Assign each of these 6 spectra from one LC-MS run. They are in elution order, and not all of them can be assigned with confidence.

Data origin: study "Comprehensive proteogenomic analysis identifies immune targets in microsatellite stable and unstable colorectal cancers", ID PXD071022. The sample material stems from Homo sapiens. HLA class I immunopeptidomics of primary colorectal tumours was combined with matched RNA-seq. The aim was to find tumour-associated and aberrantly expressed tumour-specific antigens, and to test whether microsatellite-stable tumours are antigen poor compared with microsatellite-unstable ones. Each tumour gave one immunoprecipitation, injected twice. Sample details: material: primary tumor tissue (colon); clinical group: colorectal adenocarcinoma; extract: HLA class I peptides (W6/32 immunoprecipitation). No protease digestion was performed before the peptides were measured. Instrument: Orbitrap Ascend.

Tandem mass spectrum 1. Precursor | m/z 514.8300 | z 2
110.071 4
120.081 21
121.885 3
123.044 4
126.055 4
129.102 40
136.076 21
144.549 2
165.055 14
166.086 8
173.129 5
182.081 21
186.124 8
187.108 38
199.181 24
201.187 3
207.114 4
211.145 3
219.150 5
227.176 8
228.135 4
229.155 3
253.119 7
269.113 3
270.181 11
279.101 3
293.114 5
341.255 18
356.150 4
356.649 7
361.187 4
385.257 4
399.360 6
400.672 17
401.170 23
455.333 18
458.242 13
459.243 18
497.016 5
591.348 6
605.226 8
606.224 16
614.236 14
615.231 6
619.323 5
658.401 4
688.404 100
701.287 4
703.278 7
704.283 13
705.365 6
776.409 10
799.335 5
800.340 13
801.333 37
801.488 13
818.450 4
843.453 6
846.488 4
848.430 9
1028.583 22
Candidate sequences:
- VKIPPKLAY | fairly high, 90%
Assignments: 182.081 y1, 253.119 y2, 591.348 y5, 688.404 y6, 801.488 y7, 341.255 b3, 211.145 b2-NH3, 136.076 imm Y

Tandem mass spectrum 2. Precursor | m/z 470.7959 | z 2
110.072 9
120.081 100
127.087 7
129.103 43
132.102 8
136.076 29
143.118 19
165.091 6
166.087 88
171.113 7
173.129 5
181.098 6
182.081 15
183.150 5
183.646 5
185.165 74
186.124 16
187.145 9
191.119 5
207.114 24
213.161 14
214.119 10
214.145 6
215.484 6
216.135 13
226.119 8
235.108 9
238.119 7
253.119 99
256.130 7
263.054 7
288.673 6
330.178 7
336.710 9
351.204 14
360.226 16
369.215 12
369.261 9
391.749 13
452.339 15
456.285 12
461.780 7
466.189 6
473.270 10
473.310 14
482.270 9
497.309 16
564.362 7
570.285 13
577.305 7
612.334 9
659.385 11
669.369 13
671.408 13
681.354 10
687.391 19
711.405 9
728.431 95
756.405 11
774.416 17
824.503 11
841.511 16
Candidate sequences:
- VLGPTLKNV | fairly high, 95%
Assignments: 360.226 y3, 473.310 y4, 671.408 y6, 728.431 y7, 841.511 y8, 213.161 b2, 214.119 y2-H2O, 456.285 y4-NH3, 711.405 y7-NH3, 824.503 y8-NH3, 185.165 a2, 238.119 int GPT-H2O, 256.130 int GPT, 369.215 int LGPT

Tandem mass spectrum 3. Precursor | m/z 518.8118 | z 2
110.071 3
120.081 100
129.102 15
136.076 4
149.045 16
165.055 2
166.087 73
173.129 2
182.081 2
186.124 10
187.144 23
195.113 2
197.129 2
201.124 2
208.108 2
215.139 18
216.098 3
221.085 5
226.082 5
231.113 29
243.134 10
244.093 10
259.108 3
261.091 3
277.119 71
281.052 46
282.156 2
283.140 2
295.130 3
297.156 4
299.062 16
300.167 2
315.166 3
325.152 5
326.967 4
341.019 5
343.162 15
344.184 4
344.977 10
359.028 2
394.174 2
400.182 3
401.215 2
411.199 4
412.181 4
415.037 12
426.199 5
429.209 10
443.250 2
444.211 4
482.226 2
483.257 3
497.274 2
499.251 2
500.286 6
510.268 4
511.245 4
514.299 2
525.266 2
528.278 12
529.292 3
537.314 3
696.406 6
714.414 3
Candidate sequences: none found

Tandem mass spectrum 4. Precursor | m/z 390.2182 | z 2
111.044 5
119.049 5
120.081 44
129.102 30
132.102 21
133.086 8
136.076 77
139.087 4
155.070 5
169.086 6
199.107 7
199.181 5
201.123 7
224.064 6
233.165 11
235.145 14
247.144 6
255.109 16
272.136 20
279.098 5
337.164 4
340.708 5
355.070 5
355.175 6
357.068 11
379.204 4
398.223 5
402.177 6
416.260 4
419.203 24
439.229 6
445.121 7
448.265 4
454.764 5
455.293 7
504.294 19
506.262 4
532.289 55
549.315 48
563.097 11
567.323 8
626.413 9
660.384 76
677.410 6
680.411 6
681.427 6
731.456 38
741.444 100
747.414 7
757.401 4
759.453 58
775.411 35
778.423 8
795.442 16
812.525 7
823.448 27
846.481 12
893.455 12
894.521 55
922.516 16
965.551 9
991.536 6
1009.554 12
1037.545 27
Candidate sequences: not identified
A peptide near this m/z would explain some peaks: DRFLKVYDL, 3+, precursor 390.22. Ions: 132.102 y1, 272.136 b2, 419.203 b3, 532.289 b4, 660.384 b5, 759.453 b6, 922.516 b7, 1037.545 b8

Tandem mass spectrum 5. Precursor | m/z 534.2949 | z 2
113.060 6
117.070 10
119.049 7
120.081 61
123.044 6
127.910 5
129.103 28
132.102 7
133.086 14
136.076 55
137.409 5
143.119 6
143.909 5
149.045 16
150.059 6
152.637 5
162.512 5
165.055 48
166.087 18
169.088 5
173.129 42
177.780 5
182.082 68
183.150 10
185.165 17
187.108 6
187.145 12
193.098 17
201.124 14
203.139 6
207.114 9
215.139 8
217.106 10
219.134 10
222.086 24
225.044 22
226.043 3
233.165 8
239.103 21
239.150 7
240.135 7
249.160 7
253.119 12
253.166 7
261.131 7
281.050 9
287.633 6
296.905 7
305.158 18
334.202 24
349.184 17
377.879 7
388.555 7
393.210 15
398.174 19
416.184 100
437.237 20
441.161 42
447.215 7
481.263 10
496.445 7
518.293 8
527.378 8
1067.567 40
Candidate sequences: unassigned

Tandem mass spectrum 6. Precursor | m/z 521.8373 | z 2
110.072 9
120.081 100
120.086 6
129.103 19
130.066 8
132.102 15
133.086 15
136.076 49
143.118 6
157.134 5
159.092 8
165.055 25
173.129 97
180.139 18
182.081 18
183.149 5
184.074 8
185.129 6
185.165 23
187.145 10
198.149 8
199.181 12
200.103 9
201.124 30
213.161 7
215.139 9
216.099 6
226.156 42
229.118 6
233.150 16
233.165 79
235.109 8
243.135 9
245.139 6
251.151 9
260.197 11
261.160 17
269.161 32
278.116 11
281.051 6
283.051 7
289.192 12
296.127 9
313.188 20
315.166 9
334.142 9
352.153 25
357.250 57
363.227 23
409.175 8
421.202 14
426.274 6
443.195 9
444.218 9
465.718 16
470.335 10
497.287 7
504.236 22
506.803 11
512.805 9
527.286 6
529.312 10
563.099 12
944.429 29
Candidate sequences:
- FLIAQLPKL | medium, 70%
- PKSFILPKL | very low, 10%
Assignments for the first candidate: 132.102 y1, 260.197 y2, 357.250 y3, 470.335 y4, 261.160 b2, 233.165 a2, 313.188 int IAQ, 426.274 int LIAQ, 120.081 imm F